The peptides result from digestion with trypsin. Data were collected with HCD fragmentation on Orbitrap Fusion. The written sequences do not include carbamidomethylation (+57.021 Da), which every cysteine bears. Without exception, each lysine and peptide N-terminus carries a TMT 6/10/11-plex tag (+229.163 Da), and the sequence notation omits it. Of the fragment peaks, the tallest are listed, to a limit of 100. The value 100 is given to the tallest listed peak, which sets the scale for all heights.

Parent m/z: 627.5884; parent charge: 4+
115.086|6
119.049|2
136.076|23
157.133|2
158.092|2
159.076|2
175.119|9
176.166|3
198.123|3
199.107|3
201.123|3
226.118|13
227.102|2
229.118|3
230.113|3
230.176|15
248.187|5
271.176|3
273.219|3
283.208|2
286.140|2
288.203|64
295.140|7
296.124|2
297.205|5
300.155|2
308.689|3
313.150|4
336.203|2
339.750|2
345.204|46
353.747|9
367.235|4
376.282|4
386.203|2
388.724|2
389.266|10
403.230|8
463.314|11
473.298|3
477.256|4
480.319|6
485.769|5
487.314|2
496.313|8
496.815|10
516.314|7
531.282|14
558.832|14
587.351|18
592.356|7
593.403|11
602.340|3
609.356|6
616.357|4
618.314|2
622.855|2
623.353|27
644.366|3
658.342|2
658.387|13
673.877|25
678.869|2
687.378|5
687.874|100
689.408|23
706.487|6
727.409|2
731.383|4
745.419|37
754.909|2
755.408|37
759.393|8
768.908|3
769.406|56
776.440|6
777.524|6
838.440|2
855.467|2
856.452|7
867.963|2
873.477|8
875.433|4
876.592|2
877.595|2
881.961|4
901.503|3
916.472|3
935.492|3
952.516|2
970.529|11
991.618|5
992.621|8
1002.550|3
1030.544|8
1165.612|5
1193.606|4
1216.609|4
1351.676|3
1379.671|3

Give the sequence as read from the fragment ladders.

The precursor has m/z 627.5884 and charge 4+, which gives a neutral mass of 2506.324 Da.

The y series goes from the C-terminus, and its starting value is water plus a proton (19.018):
y1 175.119: +156.101 = R
y2 288.203: +113.084 = L/I
y3 403.230: +115.027 = D
y4 516.314: +113.084 = L/I
y5 587.351: +71.037 = A
y6 658.387: +71.036 = A
y7 745.419: +87.032 = S
y8 873.477: +128.058 = Q
y9 970.529: +97.052 = P
Delta (MH+ - last y): 1536.80 = a gap that this step does not resolve

From the N-terminus, the b series, with one proton (1.007) as its origin:
b2 531.282: +530.275 = a gap that may be D + W, after taking off the terminal +229.16 (this step gives no order)
b3 644.366: +113.084 = L/I
b4 759.393: +115.027 = D

Joining the ladders at b 759.393 and y 970.529: 778.42 = a gap that this step does not resolve

Reading, N- to C-terminus: <gap 530.275>LD<gap 778.42>PQSAALDLR (unresolved stretches are given as masses). Leu and Ile weigh the same, so both are written L.

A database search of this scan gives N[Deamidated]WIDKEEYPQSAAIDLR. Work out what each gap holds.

530.275 = [TMT6plex]-N[Deamidated]W (calculated 530.269)
778.42 = K[TMT6plex]EEY (calculated 778.406)
Total: 2506.311 Da calculated, 2506.324 Da from the precursor.

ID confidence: confident
Labelled peaks: 687.874 -> b7^2; 288.203 -> y2; 769.406 -> b8^2; 745.419 -> y7; 623.353 -> b6^2; 136.076 -> Y immonium; 587.351 -> y5; 531.282 -> b2; 558.832 -> b5^2; 658.387 -> y6; 226.118 -> internal PQ; 970.529 -> y9; 175.119 -> y1; 759.393 -> b4; 873.477 -> y8; 403.230 -> y3; 516.314 -> y4; 856.452 -> y8-17; 295.140 -> internal PQS-18; 485.769 -> y9^2; 477.256 -> y9-17^2; 881.961 -> b10^2; 313.150 -> internal PQS; 271.176 -> y2-17; 916.472 -> b11-18^2; 198.123 -> internal PQ-28; 201.123 -> internal ID-28; 644.366 -> b3; 229.118 -> internal ID; 230.113 -> internal SAA; 855.467 -> y8-18; 300.155 -> internal AID; 386.203 -> y3-17; 678.869 -> b7-18^2; 158.092 -> y1-17; 952.516 -> y9-18; 159.076 -> internal SA; 727.409 -> y7-18